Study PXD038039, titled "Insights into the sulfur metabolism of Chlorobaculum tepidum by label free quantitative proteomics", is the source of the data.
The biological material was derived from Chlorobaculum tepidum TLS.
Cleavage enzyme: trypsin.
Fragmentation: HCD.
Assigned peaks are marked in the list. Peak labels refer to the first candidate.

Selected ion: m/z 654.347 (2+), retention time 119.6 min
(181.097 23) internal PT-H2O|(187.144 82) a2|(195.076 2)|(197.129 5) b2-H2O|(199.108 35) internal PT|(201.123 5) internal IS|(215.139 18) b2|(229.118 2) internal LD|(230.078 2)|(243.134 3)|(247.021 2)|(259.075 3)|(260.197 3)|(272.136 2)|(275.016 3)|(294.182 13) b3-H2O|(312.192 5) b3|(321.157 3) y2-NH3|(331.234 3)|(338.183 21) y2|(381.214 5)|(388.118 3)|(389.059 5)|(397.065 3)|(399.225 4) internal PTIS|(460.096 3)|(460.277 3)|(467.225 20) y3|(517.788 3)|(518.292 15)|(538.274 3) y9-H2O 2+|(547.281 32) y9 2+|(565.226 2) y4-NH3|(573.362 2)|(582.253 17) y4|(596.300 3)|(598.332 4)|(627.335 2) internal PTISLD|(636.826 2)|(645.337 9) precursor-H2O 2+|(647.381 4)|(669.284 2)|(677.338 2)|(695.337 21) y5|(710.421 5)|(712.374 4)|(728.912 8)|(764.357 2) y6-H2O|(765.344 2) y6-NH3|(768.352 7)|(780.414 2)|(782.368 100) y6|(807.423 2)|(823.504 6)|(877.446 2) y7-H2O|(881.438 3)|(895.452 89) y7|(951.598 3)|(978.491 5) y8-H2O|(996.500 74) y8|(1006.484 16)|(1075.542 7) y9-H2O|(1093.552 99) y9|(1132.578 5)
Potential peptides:
1. TLPTISLDEYR	99%
Theoretical neutral mass: 1306.6769 Da
Matched intensity: 83%
Backbone bonds with an ion: 8 of 10
Protein's organism: Chlorobaculum tepidum
Order not fixed by the main ion series: T1-L2, Y10-R11